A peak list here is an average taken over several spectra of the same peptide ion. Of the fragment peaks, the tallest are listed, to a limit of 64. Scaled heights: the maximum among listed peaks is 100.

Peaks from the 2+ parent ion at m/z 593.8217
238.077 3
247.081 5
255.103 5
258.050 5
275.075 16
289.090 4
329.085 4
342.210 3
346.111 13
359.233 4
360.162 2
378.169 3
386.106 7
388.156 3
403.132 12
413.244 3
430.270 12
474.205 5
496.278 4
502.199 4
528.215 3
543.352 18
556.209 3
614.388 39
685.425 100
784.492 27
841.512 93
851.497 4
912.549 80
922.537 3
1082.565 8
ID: NC(cam)AGVAAIAALR
ID confidence: 99%
Molecular formula: C49H87N17O15S
Theoretical neutral mass: 1185.6288 Da
Stretches of unproven order: N1-C2, A10-R12
Peak identities: a2+ 247.081; b2-NH3+ 258.050; b2+ 275.075; internal-C(cam)AG 289.090; b3-NH3+ 329.085; y3-NH3+ 342.210; b3+ 346.111; y3+ 359.233; b4-NH3+ 386.106; internal-C(cam)AGV 388.156; b4+ 403.132; y4-NH3+ 413.244; y4+ 430.270; a5+ 474.205; b5+ 502.199; y5+ 543.352; b6-NH3+ 556.209; y6+ 614.388; y7+ 685.425; y8+ 784.492; y9+ 841.512; y10+ 912.549

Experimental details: This one is from Zea mays. Peptides were fragmented with CID.